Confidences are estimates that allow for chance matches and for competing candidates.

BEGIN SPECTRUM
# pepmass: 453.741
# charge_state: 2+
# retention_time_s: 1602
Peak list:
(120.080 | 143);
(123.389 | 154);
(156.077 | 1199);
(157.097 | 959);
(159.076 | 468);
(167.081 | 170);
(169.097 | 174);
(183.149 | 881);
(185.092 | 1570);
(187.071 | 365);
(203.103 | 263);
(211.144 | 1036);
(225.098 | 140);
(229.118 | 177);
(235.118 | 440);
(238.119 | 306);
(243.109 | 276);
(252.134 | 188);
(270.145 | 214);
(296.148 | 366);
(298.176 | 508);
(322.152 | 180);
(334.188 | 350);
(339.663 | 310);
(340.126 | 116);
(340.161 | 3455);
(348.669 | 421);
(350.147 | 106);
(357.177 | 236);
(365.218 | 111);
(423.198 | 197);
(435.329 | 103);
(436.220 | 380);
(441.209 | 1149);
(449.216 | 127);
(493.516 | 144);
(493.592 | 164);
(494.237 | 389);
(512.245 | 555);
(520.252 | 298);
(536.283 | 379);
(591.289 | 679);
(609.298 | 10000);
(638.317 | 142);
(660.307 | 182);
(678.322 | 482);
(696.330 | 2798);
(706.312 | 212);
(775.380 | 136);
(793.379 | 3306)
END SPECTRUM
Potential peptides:
1. LPSPATPSH (firm)
Modifications: none; Molecular formula: C40H63N11O13; Theoretical neutral mass: 905.4607 Da; Share of listed intensity explained: 86%; Cleavages seen: 8 of 8; Protein match: Polycomb group RING finger protein 2 (PCGF2, P35227); Taxon: Homo sapiens; Measured neutral mass: 905.467 Da; Order not fixed by the main ion series: none
Matched peaks:
156.077 y1
157.097 internal PS-CO
167.081 internal PS-H2O
169.097 internal PA
183.149 a2
185.092 internal PS
211.144 b2
225.098 y2-H2O
243.109 y2
252.134 internal PAT-H2O
270.145 internal PAT
296.148 y6-H2O^2
298.176 b3
322.152 y3-H2O
339.663 y7-H2O^2
340.161 y3
348.669 y7^2
357.177 internal SPAT
423.198 y4-H2O
441.209 y4
494.237 y5-H2O
512.245 y5
591.289 y6-H2O
609.298 y6
678.322 y7-H2O
696.330 y7
775.380 y8-H2O
793.379 y8

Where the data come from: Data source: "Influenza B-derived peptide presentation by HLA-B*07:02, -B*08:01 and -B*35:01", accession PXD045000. The sample analysed here came from Homo sapiens. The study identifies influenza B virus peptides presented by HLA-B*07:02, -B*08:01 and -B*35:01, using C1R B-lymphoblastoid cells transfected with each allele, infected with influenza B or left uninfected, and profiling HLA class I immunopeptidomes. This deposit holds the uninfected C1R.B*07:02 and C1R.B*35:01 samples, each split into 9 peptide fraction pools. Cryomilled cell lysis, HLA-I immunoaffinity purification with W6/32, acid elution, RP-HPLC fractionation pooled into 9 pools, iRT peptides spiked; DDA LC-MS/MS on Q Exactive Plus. Digestion: none; peptides measured without protease treatment.